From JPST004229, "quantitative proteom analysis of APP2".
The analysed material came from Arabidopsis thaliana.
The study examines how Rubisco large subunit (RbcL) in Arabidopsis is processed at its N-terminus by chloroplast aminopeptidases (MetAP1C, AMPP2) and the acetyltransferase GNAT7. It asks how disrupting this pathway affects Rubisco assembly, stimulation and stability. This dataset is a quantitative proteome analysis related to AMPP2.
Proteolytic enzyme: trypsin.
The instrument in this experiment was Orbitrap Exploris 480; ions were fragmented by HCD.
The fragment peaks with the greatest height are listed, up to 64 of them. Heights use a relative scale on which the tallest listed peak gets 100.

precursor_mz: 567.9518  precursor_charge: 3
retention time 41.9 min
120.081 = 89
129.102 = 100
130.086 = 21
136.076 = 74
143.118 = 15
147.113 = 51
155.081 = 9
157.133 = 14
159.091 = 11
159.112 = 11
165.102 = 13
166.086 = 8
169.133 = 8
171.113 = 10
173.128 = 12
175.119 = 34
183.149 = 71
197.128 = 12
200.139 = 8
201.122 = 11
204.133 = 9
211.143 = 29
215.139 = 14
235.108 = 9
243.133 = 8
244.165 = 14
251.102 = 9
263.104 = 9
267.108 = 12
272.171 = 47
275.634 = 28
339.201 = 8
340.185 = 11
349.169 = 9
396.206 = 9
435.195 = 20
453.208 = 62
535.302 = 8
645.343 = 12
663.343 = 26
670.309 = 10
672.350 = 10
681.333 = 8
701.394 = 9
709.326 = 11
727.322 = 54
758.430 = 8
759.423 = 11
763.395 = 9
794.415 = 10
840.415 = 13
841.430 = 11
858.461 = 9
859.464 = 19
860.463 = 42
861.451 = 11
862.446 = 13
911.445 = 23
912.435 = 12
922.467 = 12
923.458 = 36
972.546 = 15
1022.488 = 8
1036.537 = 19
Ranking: {"HESVPLQAIGSSFSDK": "99%"}
PTMs: none; Share of listed intensity explained: 44%
Fragment ions:
y1: 147.113
y3: 349.169
y6: 670.309
y7: 727.322
y8: 840.415
y9: 911.445
b2: 267.108
b4: 453.208
b5++: 275.634
b6: 663.343
b7++: 396.206
b8: 862.446
y1-H2O: 129.102
y1-NH3: 130.086
y3-H2O++: 166.086
y10-NH3: 1022.488
b4-H2O: 435.195
b6-H2O: 645.343
int. PLQ: 339.201
imm F: 120.081